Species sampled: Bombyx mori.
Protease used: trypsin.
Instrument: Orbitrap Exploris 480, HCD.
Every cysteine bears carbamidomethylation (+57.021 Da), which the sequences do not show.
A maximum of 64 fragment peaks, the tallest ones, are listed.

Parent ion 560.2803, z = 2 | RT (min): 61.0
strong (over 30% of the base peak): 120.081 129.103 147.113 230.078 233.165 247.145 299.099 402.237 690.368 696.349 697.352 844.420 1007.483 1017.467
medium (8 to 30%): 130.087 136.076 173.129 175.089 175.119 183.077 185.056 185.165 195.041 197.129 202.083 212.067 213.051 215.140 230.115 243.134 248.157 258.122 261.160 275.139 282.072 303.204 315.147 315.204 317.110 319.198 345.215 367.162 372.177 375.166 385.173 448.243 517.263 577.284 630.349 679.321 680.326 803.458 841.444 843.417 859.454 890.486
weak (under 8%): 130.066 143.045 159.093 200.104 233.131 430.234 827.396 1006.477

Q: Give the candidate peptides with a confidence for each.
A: DNSILEEATK [0.99]

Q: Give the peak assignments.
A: 690.368 y6, 129.103 y1-H2O, 147.113 y1, 230.078 b2, 299.099 b3-H2O, 577.284 y5, 130.087 y1-NH3, 890.486 y8, 448.243 y4, 317.110 b3, 319.198 y3, 803.458 y7, 213.051 b2-NH3, 212.067 b2-H2O, 202.083 a2, 372.177 int(LEE), 430.234 y4-H2O

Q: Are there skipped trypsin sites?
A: Zero.

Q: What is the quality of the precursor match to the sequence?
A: The expected m/z is 560.2800, making the error +0.5 ppm.

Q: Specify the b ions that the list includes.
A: b2 and b3.

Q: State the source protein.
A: Nesprin-1 (A0A8R2LZE5), residues 13476 to 13485 (shared; other genes: 8).